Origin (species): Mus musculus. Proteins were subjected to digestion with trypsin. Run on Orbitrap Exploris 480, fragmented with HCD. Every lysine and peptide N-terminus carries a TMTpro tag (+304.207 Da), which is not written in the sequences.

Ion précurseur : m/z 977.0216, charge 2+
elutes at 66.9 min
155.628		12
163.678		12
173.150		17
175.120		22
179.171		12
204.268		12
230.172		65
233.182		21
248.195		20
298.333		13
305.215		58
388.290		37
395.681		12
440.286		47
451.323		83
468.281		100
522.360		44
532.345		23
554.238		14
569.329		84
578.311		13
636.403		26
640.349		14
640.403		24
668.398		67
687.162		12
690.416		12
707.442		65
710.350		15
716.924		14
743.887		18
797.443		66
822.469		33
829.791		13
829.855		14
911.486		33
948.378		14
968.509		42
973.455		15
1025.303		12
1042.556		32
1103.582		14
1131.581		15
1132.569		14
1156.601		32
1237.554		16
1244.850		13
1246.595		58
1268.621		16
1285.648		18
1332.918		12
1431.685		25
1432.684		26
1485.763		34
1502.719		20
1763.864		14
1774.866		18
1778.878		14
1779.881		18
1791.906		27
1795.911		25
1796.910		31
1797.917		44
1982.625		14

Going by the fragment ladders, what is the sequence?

Neutral mass 1952.029 Da (precursor m/z 977.0216, 2+).

Starting from water plus a proton (19.018), the y series reads from the C-terminus:
y1 451.323: +432.305 = K(+304.21)
y2 522.360: +71.037 = A
y3 636.403: +114.043 = N
y4 707.442: +71.039 = A
y5 822.469: +115.027 = D
y7 1042.556: +220.087 = maybe G + Y; order not shown
y8 1156.601: +114.045 = N
y9 1285.648: +129.047 = E
y11 1485.763: +200.115 = maybe L/I + S, or T + V; order not shown
From: last y ion; to: whole peptide (MH+); difference: 467.27 = Y with the terminal +304.21

We read the b series from the N-terminus, starting from a proton (1.007):
b1 468.281: +467.274 = Y with the terminal +304.21
b2 569.329: +101.048 = T
b3 668.398: +99.069 = V
b4 797.443: +129.045 = E
b5 911.486: +114.043 = N
b6 968.509: +57.023 = G
b7 1131.581: +163.072 = Y
b8 1246.595: +115.014 = D
b10 1431.685: +185.090 = maybe A + N, or G + Q; order not shown
b11 1502.719: +71.034 = A
Step from the last b ion to MH+ less water: 432.31 = K(+304.21)

The spectrum matches YTVENGYDANAK, whose calculated mass is 1952.014 Da.

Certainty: 99%
Interpreted peaks: 468.281: b1, 569.329: b2, 451.323: y1, 668.398: b3, 797.443: b4, 707.442: y4, 305.215: intact tag, 1246.595: b8, 440.286: a1, 522.360: y2, 968.509: b6, 1485.763: y11, 822.469: y5, 911.486: b5, 1042.556: y7, 1156.601: y8, 1432.684: b10 iso1, 636.403: y3, 1431.685: b10, 640.403: a3, 1502.719: b11, 1285.648: y9, 1268.621: y9-NH3, 1131.581: b7, 1103.582: a7, 690.416: y4-NH3